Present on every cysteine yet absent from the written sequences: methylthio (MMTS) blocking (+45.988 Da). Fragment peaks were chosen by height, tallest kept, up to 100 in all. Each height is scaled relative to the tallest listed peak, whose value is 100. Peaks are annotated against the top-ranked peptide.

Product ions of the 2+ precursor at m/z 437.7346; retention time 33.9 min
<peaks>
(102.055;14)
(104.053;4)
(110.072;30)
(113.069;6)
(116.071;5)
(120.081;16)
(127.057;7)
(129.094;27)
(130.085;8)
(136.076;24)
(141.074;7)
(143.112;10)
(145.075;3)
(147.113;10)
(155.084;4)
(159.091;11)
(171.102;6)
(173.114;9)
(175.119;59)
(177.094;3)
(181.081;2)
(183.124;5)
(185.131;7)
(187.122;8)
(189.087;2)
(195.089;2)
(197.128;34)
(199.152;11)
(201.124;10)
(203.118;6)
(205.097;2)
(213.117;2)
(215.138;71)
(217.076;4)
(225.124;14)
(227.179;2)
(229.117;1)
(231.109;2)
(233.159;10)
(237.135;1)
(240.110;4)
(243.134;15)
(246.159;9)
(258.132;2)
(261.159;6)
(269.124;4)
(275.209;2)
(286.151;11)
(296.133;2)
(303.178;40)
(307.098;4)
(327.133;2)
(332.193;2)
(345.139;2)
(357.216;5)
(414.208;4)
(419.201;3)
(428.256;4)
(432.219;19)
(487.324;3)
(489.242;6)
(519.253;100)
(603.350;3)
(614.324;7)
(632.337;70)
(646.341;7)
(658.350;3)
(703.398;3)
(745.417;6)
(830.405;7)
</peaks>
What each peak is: 175.119 = y1 +R, 303.178 = y2 +Q, 432.219 = y3 +E, 519.253 = y4 +S, 632.337 = y5 +L, 745.417 = y6 +L, 243.134 = b2 +EL, 286.151 = y2-NH3, 414.208 = y3-H2O, 614.324 = y5-H2O, 225.124 = b2-H2O, 102.055 = a1, 215.138 = a2, 201.124 = LS internal, 345.139 = SEQ internal
Sequences that fit:
1. ELLSEQR	99%
Mods: none; Formula: C36H63N11O14; Calculated mass: 873.4556 Da; Cleavages seen: 6 of 6; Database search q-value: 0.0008; From protein: Microtubule-associated protein (MAP4, A0A8V1A3F3); Residues: 544-550; Taxon: Gallus gallus; Order taken from the database: none

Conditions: Source organism: Gallus gallus. Sample details: strain: specific-pathogen-free White Leghorn; material: spleen; time: 4 days post-infection. The peptides come from proteins digested with trypsin. For these measurements the instrument was Q Exactive.